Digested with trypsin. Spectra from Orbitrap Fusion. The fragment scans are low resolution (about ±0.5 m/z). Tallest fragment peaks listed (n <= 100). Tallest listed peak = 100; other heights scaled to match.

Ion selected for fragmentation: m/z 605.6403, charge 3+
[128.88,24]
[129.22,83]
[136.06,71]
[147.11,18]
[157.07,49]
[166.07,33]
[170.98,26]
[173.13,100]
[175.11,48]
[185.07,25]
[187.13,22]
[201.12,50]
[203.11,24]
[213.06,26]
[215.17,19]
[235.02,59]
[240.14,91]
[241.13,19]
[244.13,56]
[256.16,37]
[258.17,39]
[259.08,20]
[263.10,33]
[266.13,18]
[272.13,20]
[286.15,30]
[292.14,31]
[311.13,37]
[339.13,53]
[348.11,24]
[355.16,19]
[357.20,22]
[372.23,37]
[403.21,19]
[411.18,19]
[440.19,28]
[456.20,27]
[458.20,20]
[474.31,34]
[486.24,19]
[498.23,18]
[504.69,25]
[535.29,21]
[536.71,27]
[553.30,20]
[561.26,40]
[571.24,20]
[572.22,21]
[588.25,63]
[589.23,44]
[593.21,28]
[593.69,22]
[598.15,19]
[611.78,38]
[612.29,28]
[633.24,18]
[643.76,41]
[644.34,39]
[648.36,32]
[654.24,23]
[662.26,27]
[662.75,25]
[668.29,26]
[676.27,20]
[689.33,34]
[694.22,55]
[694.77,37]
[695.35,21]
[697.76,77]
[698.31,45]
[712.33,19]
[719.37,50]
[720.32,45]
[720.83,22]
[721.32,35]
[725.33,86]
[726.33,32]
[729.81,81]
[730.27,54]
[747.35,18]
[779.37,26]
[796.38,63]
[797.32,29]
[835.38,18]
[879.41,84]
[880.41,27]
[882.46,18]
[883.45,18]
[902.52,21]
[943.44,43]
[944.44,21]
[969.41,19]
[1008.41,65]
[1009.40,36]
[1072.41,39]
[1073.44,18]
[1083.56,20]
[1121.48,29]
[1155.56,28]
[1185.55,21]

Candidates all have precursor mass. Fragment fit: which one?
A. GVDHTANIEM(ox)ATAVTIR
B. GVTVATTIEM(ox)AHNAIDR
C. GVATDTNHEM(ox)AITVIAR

Answer: B (GVTVATTIEM(ox)AHNAIDR).

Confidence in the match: 99%
Marked peaks: 157.07: b2; 175.11: y1; 240.14: b3-H2O; 258.17: b3; 272.13: y2-H2O; 339.13: b4-H2O; 357.20: b4; 372.23: b8 2+; 403.21: y3; 456.20: y4-H2O; 474.31: y4; 536.71: y9 2+ or b11-H2O 2+; 571.24: y5-NH3; 588.25: y5; 593.21: y10 2+; 612.29: b7-H2O; 643.76: y11 2+; 662.26: b13-H2O 2+; 694.22: y12 2+; 725.33: y6; 726.33: y6 M+1; 729.81: y13 2+; 779.37: y14 2+ or y7-NH3; 796.38: y7; 797.32: y7 M+1; 879.41: y16 2+; 943.44: y8; 944.44: y8 M+1; 1072.41: y9; 1073.44: y9 M+1; 1185.55: y10